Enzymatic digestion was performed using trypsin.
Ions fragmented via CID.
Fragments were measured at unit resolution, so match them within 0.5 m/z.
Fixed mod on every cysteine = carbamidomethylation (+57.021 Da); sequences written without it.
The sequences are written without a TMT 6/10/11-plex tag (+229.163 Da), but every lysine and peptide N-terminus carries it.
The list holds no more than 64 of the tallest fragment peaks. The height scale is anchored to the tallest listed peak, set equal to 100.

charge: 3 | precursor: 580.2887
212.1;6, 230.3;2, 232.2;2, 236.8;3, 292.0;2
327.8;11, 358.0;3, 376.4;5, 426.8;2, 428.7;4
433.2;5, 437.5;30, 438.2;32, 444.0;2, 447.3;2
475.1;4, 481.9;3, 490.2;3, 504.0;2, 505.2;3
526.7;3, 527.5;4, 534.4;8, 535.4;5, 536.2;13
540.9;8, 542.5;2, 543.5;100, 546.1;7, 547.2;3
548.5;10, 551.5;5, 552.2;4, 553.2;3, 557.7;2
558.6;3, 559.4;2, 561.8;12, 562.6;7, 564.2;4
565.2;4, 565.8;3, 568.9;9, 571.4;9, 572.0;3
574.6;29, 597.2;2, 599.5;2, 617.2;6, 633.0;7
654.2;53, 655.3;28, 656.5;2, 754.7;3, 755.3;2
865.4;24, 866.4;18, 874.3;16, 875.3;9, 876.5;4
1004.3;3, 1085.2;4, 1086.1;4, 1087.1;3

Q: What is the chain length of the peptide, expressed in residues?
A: Residue count: 14.

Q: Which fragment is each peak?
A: 475.1 is y4; 546.1 is y5; 617.2 is y6; 874.3 is y8; 437.5 is y8^2; 543.5 is y10^2; 654.2 is b4; 327.8 is b4^2; 865.4 is b6; 561.8 is b8^2; 597.2 is b9^2; 547.2 is y5 iso1; 655.3 is b4 iso1; 875.3 is y8 iso1

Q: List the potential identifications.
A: QPQAPNPCAANEGR
Probability: 99%

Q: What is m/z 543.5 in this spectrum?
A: Ion y10^2 is the peak at m/z 543.5: the last 10 residues (PNPCAANEGR), charge 2+.

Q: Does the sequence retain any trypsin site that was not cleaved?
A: No.